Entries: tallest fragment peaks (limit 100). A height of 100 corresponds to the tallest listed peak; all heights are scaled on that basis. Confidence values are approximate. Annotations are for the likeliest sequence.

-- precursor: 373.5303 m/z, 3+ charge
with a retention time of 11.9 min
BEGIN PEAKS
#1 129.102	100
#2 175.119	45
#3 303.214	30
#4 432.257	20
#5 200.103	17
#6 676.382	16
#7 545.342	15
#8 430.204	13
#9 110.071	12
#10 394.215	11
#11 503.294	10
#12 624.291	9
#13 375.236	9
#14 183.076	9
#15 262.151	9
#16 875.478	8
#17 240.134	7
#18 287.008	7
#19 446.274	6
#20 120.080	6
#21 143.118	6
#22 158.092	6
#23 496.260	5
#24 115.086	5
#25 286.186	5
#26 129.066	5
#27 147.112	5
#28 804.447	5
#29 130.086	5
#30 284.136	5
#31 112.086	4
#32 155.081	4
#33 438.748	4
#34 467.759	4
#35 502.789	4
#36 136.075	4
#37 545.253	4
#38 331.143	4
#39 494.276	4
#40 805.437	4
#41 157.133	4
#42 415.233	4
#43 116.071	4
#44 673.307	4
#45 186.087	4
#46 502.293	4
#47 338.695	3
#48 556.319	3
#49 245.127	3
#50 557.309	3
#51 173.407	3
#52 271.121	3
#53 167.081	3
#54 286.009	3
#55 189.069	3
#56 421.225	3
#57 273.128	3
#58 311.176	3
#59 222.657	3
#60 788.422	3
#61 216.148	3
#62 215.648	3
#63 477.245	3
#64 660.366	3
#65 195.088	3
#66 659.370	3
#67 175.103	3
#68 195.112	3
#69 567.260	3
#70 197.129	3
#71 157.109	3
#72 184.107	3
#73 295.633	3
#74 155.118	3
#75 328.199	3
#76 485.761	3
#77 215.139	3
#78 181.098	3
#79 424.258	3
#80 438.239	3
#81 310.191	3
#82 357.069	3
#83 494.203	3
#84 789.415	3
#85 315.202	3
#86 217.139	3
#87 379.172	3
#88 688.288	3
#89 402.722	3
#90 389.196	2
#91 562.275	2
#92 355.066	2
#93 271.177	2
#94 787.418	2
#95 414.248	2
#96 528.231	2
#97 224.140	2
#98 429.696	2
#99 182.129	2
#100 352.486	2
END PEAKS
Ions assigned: {"175.119": "y1+", "262.151": "y2+", "375.236": "y3+", "446.274": "y4+", "494.276": "y8++", "545.253": "b4+", "273.128": "b4++", "673.307": "b5+", "157.109": "y1-H2O+", "158.092": "y1-NH3+", "245.127": "y2-NH3+", "556.319": "y5-H2O+", "557.309": "y5-NH3+", "485.761": "y8-NH3++", "271.121": "b2-NH3+", "528.231": "b4-NH3+", "389.196": "a3+", "112.086": "immonium R-NH3"}
Call: MREQQALSR, 99%
Modifications: none
Theoretical neutral mass: 1117.5662 Da
Share of listed intensity explained: 19%
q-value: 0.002
Source protein: Procollagen galactosyltransferase 1 (COLGALT1, Q8NBJ5)
Species: Homo sapiens
Observed mass: 1117.569 Da
Likely co-fragmented peptide: LKAQMIEKR, 3+, precursor 372.89. Ions: y2+ 303.214, y3+ 432.257, y4+ 545.342, y5+ 676.382, y7+ 875.478

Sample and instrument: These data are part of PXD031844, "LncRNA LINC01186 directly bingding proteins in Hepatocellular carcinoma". This one is from Homo sapiens. Sample details: strain: HepG2; material: cell lysate; extract: RNA pulldown, in-gel tryptic digest. Proteins were proteolysed with trypsin. For these measurements the instrument was Orbitrap Fusion and fragmentation was done by HCD.